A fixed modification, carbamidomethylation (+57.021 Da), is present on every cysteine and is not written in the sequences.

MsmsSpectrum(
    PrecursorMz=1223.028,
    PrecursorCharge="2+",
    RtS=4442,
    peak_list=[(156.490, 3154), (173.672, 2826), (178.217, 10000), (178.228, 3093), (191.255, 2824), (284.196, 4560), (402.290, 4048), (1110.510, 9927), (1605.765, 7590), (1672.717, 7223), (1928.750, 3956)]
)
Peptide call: [Gln->pyro-Glu]-QSPGTSMTPSSGSFPSAYDQQSSK
Conf.: about even
Labelled peaks:
1110.51,y10
1672.72,y16

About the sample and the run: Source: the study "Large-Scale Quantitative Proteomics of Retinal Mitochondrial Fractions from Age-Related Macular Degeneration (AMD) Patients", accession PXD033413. Species sampled: Homo sapiens. Conditions of this sample: material: retinal pigment epithelium, organelle-enriched fraction; clinical group: no AMD (Minnesota Grading System stage 1). Digestion enzyme: trypsin. The peptides were measured on Orbitrap Fusion Lumos.